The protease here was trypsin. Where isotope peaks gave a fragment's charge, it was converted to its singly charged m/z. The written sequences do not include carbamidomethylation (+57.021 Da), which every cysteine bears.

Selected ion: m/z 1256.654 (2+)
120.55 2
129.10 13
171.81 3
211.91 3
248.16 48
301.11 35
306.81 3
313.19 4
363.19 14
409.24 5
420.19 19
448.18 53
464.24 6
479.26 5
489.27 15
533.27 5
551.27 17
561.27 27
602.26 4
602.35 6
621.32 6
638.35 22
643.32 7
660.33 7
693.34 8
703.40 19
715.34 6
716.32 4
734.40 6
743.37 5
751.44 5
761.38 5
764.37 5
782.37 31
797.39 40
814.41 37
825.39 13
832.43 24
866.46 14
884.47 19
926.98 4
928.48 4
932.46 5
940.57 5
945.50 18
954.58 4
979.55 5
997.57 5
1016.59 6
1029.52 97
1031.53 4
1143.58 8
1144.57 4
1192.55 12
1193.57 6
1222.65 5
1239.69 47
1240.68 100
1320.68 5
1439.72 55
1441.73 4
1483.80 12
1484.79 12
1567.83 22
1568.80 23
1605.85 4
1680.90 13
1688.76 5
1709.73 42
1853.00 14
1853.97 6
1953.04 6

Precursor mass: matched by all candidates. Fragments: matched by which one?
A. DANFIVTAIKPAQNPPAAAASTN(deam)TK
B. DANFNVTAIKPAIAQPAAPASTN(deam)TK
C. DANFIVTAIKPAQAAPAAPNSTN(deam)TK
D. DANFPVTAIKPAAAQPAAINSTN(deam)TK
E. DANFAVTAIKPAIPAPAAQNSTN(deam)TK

Candidate A.

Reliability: 99%
Assigned peaks: y11 (1029.52), y15 (1439.72), b4 (448.18), y2 (248.16), b8-H2O (814.41), b3 (301.11), b5 (561.27), b8 (832.43), y16 (1567.83), a4 (420.19), b9 (945.50), y5 (551.27), y19 (1853.00), y3 (363.19), b17-NH3^2 (866.46), y1-H2O (129.10), y17 (1680.90), b14 (1483.80), y7 (693.34), y12 (1143.58), b6-NH3 (643.32), b6 (660.33), y4 (464.24), y8 (764.37), a5 (533.27), internal PPAAAA (479.26), b7 (761.38), b7-H2O (743.37), y10 (932.46), y19^2 (926.98), b9-NH3 (928.48)